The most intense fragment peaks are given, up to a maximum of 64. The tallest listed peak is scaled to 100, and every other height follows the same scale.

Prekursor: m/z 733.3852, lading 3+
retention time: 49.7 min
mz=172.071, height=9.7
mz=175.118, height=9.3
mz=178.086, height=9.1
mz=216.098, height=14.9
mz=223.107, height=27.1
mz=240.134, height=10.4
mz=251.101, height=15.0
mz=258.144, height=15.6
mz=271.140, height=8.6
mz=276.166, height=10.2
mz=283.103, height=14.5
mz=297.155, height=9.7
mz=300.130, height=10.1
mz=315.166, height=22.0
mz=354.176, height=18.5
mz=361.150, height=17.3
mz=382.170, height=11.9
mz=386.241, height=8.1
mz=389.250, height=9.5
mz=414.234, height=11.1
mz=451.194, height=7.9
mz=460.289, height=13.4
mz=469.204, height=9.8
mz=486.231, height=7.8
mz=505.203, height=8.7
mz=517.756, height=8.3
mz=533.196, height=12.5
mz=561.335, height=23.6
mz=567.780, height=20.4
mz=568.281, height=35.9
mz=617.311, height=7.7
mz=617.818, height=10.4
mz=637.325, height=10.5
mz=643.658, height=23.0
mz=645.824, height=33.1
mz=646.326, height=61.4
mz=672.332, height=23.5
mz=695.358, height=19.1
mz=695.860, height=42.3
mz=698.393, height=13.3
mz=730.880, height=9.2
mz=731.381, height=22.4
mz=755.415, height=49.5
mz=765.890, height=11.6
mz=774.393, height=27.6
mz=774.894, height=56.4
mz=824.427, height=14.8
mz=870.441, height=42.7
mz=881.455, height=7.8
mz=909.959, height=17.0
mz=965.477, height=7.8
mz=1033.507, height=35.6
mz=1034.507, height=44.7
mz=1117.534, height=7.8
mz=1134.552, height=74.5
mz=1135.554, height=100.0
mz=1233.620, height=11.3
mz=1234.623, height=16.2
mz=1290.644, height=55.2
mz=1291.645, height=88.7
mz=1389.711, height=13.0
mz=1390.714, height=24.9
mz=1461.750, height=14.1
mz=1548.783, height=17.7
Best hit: GVQVLPRDTASLSTTPSESPR [60%]; something else [40%]
Neutral mass: 2197.134 Da
Marked peaks:
mz=172.071, height=9.7, label=unassigned
mz=175.118, height=9.3, label=y1
mz=178.086, height=9.1, label=unassigned
mz=216.098, height=14.9, label=unassigned
mz=223.107, height=27.1, label=unassigned
mz=240.134, height=10.4, label=unassigned
mz=251.101, height=15.0, label=unassigned
mz=258.144, height=15.6, label=unassigned
mz=271.140, height=8.6, label=unassigned
mz=276.166, height=10.2, label=unassigned
mz=283.103, height=14.5, label=unassigned
mz=297.155, height=9.7, label=unassigned
mz=300.130, height=10.1, label=unassigned
mz=315.166, height=22.0, label=unassigned
mz=354.176, height=18.5, label=unassigned
mz=361.150, height=17.3, label=unassigned
mz=382.170, height=11.9, label=unassigned
mz=386.241, height=8.1, label=unassigned
mz=389.250, height=9.5, label=unassigned
mz=414.234, height=11.1, label=unassigned
mz=451.194, height=7.9, label=unassigned
mz=460.289, height=13.4, label=unassigned
mz=469.204, height=9.8, label=unassigned
mz=486.231, height=7.8, label=unassigned
mz=505.203, height=8.7, label=unassigned
mz=517.756, height=8.3, label=unassigned
mz=533.196, height=12.5, label=unassigned
mz=561.335, height=23.6, label=unassigned
mz=567.780, height=20.4, label=unassigned
mz=568.281, height=35.9, label=unassigned
mz=617.311, height=7.7, label=unassigned
mz=617.818, height=10.4, label=unassigned
mz=637.325, height=10.5, label=unassigned
mz=643.658, height=23.0, label=unassigned
mz=645.824, height=33.1, label=unassigned
mz=646.326, height=61.4, label=unassigned
mz=672.332, height=23.5, label=y6
mz=695.358, height=19.1, label=unassigned
mz=695.860, height=42.3, label=unassigned
mz=698.393, height=13.3, label=unassigned
mz=730.880, height=9.2, label=unassigned
mz=731.381, height=22.4, label=unassigned
mz=755.415, height=49.5, label=unassigned
mz=765.890, height=11.6, label=unassigned
mz=774.393, height=27.6, label=unassigned
mz=774.894, height=56.4, label=unassigned
mz=824.427, height=14.8, label=unassigned
mz=870.441, height=42.7, label=unassigned
mz=881.455, height=7.8, label=unassigned
mz=909.959, height=17.0, label=unassigned
mz=965.477, height=7.8, label=unassigned
mz=1033.507, height=35.6, label=unassigned
mz=1034.507, height=44.7, label=unassigned
mz=1117.534, height=7.8, label=unassigned
mz=1134.552, height=74.5, label=unassigned
mz=1135.554, height=100.0, label=unassigned
mz=1233.620, height=11.3, label=unassigned
mz=1234.623, height=16.2, label=unassigned
mz=1290.644, height=55.2, label=unassigned
mz=1291.645, height=88.7, label=unassigned
mz=1389.711, height=13.0, label=unassigned
mz=1390.714, height=24.9, label=unassigned
mz=1461.750, height=14.1, label=unassigned
mz=1548.783, height=17.7, label=unassigned

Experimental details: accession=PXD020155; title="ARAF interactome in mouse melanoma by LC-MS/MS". Taxon: Mus musculus. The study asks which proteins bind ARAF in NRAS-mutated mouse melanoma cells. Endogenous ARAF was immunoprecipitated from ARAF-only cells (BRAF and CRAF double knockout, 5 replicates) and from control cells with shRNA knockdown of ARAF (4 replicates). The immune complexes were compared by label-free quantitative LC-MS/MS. The sample: strain: NRAS-mutated mouse melanoma cells; material: cultured melanoma cells; medium: HAM F-12 with 10% fetal bovine serum; extract: anti-ARAF immunoprecipitation, on-bead tryptic digest. Proteins were digested with trypsin. Spectra were acquired by HCD fragmentation; the instrument was Q Exactive HF-X.